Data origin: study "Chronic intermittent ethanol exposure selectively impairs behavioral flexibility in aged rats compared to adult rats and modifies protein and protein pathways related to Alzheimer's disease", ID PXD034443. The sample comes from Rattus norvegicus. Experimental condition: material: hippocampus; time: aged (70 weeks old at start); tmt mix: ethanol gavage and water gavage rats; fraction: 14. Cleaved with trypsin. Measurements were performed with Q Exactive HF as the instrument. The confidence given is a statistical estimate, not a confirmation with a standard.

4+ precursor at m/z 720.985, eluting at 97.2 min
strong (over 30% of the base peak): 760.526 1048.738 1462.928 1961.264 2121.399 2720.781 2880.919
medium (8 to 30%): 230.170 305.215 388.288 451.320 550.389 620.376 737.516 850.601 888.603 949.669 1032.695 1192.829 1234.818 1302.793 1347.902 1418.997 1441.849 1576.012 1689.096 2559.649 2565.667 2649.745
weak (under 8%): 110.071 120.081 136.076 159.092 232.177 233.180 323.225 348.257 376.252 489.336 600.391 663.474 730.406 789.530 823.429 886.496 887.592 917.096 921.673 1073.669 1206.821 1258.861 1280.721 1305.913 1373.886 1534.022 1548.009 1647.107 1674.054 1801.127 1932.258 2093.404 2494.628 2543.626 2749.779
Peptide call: [+304.2071]-K[+304.2071]IVVWLDLLK[+304.2071]PIVK[+304.2071]
Reliability: confident, 99%
Matched intensity: 58% | Bond coverage: 13 of 13 | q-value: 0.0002 | Source protein: FERM, ARHGEF and pleckstrin domain-containing protein 1 (Farp1, F1LYQ8)
Assigned peaks:
- y4, 760.526
- precursor, 2880.919
- b7, 1462.928
- b10, 2121.399
- b4, 1048.738
- b3, 949.669
- b8, 1576.012
- y1, 451.320
- b5, 1234.818
- y5, 1192.829
- y2, 550.389
- b2, 850.601
- b6, 1347.902
- tag ion, 305.215
- b9, 1689.096
- y7, 1418.997
- b1, 737.516
- y11, 1932.258
- y9, 1647.107
- y8, 1534.022
- y6, 1305.913
- a5, 1206.821
- a8, 1548.009
- y10^2, 917.096
- y3, 663.474
- imm. W, 159.092
- a10, 2093.404
- a3, 921.673